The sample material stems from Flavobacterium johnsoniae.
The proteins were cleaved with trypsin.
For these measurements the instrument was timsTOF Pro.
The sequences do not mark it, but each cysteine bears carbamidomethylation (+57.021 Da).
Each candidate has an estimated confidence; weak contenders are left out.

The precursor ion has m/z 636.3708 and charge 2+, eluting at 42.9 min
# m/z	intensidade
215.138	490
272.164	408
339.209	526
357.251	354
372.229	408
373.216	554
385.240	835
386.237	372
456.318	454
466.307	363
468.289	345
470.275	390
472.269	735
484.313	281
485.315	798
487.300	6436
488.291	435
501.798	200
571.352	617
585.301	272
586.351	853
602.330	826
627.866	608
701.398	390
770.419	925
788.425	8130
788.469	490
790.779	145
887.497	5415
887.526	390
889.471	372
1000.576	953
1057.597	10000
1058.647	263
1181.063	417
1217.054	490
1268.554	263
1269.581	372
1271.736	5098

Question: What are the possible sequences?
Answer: TIGLVSVDPSKR
Probability correct: 99%

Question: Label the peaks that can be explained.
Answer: 215.138 [b2] | 272.164 [b3] | 357.251 [a4] | 372.229 [y3-H2O] | 373.216 [y3-NH3] | 385.240 [b4] | 456.318 [a5] | 466.307 [b5-H2O] | 470.275 [y4-NH3] | 484.313 [b5] | 487.300 [y4] | 571.352 [b6] | 585.301 [y5-NH3] | 602.330 [y5] | 627.866 [parent-NH3^2+] | 701.398 [y6] | 770.419 [y7-H2O] | 788.425 [y7] | 887.497 [y8] | 1000.576 [y9] | 1057.597 [y10] | 1271.736 [parent]

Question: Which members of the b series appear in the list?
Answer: b2, b3, b4, b5 and b6.

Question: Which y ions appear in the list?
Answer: y4, y5, y6, y7, y8, y9 and y10.